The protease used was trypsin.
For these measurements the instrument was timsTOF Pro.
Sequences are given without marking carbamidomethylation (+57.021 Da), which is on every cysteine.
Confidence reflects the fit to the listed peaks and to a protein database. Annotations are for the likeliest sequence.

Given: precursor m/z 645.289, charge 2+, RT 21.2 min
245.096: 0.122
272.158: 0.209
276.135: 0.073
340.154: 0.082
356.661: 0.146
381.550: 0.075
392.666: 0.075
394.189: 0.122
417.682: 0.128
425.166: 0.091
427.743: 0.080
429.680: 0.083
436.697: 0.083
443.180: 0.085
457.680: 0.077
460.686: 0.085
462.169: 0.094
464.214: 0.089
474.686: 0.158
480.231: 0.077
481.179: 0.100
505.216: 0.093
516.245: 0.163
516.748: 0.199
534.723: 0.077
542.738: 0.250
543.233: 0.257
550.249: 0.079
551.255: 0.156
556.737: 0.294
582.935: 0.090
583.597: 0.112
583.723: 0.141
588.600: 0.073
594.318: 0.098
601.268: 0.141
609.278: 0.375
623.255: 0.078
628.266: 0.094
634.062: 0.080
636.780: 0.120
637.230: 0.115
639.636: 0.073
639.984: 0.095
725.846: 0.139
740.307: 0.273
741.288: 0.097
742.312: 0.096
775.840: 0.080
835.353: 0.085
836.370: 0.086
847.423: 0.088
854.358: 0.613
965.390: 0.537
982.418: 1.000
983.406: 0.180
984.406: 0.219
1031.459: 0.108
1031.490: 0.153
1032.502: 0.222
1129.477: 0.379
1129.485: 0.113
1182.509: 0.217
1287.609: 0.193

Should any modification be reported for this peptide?
Negative.

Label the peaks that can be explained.
b5	394.189
b7 +NT	609.278
b8 +M	740.307
b9 +N	854.358
b10 +Q	982.418
b11 +F	1129.485
y12-NH3++	601.268
b10-NH3	965.390
b11-NH3++	556.737
b12-H2O	1182.509
parent-NH3++	636.780

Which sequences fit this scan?
AGGHANTMNQFAA [99%]

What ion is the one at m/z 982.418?
m/z 982.418 corresponds to b10, i.e. the first 10 residues (AGGHANTMNQ), charge 1+.

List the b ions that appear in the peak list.
b5, b7, b8, b9, b10 and b11.

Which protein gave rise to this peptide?
Isocitrate lyase (CCNA_01841, A0A0H3C983), residues 526 to 538.

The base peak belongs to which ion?
mz=982.418; ion=b10; description=the first 10 residues (AGGHANTMNQ), charge 1+